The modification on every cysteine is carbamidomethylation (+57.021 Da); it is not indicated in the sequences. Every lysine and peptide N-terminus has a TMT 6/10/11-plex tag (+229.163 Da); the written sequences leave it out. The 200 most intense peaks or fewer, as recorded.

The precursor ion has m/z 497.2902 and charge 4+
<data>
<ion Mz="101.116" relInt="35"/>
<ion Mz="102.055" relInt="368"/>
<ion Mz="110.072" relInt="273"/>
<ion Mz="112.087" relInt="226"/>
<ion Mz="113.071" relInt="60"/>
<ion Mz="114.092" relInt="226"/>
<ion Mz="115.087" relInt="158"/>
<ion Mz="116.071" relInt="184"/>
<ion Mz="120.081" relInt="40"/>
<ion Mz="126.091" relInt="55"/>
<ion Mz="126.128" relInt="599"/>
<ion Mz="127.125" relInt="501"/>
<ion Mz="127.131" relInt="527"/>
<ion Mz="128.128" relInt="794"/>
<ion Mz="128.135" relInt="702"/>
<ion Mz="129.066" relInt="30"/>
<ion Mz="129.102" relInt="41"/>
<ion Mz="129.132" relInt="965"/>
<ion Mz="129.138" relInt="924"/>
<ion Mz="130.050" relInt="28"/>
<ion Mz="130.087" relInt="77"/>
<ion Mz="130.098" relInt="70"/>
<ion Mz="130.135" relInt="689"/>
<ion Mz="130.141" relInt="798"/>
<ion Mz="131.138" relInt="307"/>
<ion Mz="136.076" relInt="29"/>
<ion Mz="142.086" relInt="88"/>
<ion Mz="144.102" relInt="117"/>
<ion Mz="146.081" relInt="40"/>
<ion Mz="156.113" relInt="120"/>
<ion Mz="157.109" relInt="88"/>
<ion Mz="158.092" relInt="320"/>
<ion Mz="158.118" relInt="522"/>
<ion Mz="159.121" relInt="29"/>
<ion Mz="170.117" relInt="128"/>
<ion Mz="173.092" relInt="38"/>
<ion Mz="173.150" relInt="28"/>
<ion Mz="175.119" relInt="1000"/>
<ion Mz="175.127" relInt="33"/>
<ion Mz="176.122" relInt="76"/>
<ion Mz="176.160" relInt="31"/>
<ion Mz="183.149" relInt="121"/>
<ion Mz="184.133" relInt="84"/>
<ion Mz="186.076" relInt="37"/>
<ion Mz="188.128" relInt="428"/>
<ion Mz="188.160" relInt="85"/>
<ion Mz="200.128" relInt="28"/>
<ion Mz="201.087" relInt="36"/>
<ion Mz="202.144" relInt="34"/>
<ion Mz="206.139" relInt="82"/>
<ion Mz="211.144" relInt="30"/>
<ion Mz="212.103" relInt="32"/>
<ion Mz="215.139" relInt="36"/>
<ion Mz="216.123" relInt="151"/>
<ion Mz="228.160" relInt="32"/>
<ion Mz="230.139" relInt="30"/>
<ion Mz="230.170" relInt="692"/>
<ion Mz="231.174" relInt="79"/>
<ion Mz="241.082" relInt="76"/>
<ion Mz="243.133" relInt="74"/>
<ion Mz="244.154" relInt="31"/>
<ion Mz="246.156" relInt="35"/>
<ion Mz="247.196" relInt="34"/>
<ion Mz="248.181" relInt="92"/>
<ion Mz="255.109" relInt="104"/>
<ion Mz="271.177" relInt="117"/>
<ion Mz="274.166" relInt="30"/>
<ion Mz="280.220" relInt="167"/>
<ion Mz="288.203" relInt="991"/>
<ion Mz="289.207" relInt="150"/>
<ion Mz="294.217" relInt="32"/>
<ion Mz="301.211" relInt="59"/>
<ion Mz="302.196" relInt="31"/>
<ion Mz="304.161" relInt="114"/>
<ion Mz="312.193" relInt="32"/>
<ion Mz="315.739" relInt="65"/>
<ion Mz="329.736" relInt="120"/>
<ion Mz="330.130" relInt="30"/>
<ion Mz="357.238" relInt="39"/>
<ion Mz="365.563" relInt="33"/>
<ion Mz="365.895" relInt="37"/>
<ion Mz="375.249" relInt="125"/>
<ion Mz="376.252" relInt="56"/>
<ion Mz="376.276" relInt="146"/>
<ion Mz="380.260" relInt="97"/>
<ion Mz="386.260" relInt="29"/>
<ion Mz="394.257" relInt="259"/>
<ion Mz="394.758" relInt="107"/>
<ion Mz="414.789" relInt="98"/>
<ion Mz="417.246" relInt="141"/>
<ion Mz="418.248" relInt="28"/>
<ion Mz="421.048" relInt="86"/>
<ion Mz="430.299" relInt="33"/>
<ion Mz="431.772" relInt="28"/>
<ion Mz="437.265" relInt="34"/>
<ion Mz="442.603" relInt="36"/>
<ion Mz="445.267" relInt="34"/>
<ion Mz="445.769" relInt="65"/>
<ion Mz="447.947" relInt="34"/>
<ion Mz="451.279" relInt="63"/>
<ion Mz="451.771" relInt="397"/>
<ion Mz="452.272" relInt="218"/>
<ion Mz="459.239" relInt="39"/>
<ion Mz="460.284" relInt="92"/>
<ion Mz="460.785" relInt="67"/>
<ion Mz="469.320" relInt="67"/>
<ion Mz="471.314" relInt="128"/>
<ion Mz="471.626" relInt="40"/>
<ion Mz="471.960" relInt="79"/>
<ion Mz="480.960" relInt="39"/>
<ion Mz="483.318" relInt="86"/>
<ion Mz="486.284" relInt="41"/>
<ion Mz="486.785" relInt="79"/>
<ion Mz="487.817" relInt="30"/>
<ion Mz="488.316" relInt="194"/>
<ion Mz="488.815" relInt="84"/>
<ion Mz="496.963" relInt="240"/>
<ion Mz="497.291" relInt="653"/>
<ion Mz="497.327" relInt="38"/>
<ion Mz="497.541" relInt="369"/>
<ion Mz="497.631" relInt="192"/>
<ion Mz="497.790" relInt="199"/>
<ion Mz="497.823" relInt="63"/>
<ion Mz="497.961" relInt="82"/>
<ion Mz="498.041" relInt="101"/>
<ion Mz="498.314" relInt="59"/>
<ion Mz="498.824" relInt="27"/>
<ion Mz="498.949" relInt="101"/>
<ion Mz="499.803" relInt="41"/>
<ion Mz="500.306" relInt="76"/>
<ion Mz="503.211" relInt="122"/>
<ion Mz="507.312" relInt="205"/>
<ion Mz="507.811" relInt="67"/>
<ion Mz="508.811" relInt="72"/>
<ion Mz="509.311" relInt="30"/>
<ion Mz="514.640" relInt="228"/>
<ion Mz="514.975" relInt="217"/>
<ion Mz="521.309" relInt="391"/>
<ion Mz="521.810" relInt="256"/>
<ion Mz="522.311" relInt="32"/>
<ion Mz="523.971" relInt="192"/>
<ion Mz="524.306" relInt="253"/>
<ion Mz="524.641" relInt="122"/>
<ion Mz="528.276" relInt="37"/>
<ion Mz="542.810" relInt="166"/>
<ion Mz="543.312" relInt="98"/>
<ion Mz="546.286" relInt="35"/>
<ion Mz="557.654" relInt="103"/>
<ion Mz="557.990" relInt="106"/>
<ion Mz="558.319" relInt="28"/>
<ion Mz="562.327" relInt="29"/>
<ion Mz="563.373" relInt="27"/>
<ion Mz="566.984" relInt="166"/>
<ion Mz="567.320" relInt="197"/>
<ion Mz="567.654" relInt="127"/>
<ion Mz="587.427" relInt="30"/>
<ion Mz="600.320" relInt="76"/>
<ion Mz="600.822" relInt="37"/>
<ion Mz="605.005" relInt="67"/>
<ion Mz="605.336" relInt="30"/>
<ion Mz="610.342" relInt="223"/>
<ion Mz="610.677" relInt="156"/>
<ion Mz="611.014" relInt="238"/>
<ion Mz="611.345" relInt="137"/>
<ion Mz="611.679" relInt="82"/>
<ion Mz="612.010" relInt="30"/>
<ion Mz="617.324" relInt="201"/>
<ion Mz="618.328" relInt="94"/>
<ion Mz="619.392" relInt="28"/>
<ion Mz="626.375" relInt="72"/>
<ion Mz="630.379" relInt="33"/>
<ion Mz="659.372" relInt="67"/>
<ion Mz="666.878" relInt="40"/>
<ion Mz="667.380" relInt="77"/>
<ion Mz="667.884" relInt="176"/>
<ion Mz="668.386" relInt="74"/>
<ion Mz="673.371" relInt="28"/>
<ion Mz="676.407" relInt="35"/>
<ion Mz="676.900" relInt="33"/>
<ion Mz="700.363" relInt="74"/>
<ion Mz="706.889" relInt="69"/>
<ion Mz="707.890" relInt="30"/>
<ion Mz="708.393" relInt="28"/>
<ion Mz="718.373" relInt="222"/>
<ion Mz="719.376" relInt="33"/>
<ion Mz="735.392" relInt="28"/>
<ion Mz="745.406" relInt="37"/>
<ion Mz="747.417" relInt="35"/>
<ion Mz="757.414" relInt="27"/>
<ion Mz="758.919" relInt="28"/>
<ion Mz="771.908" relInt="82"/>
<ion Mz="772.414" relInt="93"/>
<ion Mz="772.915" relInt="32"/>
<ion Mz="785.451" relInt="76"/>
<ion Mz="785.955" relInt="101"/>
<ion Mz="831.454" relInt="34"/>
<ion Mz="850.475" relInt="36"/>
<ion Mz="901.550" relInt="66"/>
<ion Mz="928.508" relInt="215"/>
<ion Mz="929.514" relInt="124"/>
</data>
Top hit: KAEDRPLTAEELR - confident
Modifications: only the fixed ones | Backbone bonds with an ion: 12 of 12 | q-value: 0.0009 | Source protein: Protein SPT2 homolog (Spty2d1, Q68FG3) | Position in protein: 190-202 | Organism: Mus musculus | Precursor neutral mass: 1985.132 Da
Annotated peaks: 102.055 [imm E]; 112.087 [imm R-NH3]; 126.128 [reporter]; 127.125 [reporter]; 127.131 [reporter]; 128.128 [reporter]; 128.135 [reporter]; 129.132 [reporter]; 129.138 [reporter]; 130.135 [reporter]; 130.141 [reporter]; 131.138 [reporter]; 157.109 [y1-H2O]; 158.092 [y1-NH3]; 175.119 [y1]; 176.122 [y1 13C]; 230.170 [whole tag]; 231.174 [whole tag 13C]; 271.177 [y2-NH3]; 288.203 [y2]; 289.207 [y2 13C]; 294.217 [b1++]; 312.193 [internal PLT]; 329.736 [b2++]; 330.130 [internal AEE]; 394.257 [b3++]; 394.758 [b3++ 13C]; 417.246 [y3]; 418.248 [y3 13C]; 451.771 [b4++]; 452.272 [b4++ 13C]; 480.960 [b9+++]; 497.291 [p++++]; 497.541 [p++++ 13C]; 497.790 [p++++ 13C2]; 498.041 [p++++ 13C3]; 521.309 [b5-NH3++]; 521.810 [b5-NH3++ 13C]; 522.311 [b5-NH3++ 13C2]; 523.971 [b10+++]; 524.306 [b10+++ 13C]; 524.641 [b10+++ 13C2]; 528.276 [y4-H2O]; 542.810 [y9++]; 543.312 [y9++ 13C]; 546.286 [y4]; 566.984 [b11+++]; 567.320 [b11+++ 13C]; 567.654 [b11+++ 13C2]; 587.427 [b1]; 600.320 [y10++]; 600.822 [y10++ 13C]; 617.324 [y5]; 618.328 [y5 13C]; 626.375 [b7-NH3++]; 676.407 [b8-H2O++]; 676.900 [b8-NH3++]; 700.363 [y12++]; 718.373 [y6]; 719.376 [y6 13C]; 785.451 [b10++]; 785.955 [b10++ 13C]; 831.454 [y7]; 928.508 [y8]; 929.514 [y8 13C]

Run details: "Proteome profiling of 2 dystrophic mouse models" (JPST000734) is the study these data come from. The sample material stems from Mus musculus. Digestion protease: trypsin. These are HCD spectra acquired on Q Exactive.